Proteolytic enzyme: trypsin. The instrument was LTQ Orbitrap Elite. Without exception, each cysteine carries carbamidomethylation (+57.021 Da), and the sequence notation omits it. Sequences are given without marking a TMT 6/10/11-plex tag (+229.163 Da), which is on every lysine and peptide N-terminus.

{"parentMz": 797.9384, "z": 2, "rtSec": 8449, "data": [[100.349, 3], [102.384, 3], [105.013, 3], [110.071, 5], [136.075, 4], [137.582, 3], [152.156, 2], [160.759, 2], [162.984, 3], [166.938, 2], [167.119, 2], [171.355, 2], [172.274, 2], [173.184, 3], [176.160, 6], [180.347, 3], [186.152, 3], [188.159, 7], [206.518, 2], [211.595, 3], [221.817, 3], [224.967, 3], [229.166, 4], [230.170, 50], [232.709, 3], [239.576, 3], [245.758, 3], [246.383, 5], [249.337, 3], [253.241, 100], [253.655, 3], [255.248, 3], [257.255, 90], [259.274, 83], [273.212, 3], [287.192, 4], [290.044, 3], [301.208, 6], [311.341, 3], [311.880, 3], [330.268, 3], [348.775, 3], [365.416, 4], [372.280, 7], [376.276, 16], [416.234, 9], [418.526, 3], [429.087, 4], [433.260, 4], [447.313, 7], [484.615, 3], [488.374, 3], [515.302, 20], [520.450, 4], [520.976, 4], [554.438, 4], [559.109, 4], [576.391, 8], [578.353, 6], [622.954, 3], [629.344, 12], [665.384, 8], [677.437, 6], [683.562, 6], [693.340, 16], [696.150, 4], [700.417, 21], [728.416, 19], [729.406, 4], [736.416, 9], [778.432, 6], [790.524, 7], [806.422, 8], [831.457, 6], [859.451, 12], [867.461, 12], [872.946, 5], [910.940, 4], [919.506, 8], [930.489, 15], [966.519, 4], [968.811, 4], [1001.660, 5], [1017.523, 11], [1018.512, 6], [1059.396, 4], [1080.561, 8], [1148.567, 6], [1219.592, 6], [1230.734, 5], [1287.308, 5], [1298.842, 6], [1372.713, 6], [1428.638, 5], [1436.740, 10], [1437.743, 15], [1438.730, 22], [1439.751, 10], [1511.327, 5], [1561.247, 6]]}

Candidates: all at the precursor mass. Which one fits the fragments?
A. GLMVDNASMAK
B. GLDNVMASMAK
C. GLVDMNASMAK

B

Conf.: almost certain
Peak identities: 230.170 = whole tag; 287.192 = b1; 372.280 = a2; 376.276 = y1; 447.313 = y2; 515.302 = b3; 578.353 = y3; 629.344 = b4; 665.384 = y4; 700.417 = a5; 728.416 = b5; 736.416 = y5; 831.457 = a6; 859.451 = b6; 867.461 = y6; 930.489 = b7; 966.519 = y7; 1017.523 = b8; 1080.561 = y8; 1148.567 = b9; 1219.592 = b10
Another precursor seems to contribute: ADYNLLTTVK, 2+, precursor 798.47. Ions: 416.234 = b2; 576.391 = y3; 677.437 = y4; 693.340 = b4; 790.524 = y5; 806.422 = b5; 919.506 = b6